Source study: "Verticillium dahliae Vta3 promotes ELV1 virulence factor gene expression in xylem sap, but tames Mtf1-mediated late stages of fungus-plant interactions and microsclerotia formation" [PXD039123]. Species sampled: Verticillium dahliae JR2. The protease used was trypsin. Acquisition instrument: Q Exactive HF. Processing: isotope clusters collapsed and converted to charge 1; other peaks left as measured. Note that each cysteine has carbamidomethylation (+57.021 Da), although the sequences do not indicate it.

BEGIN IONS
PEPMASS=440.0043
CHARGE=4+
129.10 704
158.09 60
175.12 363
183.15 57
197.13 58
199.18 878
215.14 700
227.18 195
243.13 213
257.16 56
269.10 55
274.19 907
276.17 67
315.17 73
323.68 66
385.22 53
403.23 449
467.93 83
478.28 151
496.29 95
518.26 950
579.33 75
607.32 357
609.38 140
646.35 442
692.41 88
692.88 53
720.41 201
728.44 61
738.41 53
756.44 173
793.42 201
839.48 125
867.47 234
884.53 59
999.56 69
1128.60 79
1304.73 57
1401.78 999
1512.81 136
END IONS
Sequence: LLEPLRELFKDEVR
ID confidence: confident
PTMs: none; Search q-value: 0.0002; Protein match: GMP synthase [glutamine-hydrolyzing] (BJF96_g199, A0A2J8D3U7); Position in protein: 390-403; Species: Verticillium dahliae; Neutral mass: 1755.988 Da
Peak annotations: {"y1-NH3": 158.09, "y1": 175.12, "a2": 199.18, "int LE-CO": 215.14, "b2": 227.18, "int LE": 243.13, "y2-NH3": 257.16, "y2": 274.19, "int FK": 276.17, "y5-NH3²⁺": 315.17, "y5²⁺": 323.68, "y3-H2O": 385.22, "y3": 403.23, "y11³⁺": 467.93, "int EPLR": 496.29, "y4": 518.26, "int PLREL": 609.38, "y5": 646.35, "y11-NH3²⁺": 692.88, "int PLRELF": 756.44, "y6": 793.42, "y10": 1304.73, "y11": 1401.78, "y12-H2O": 1512.81}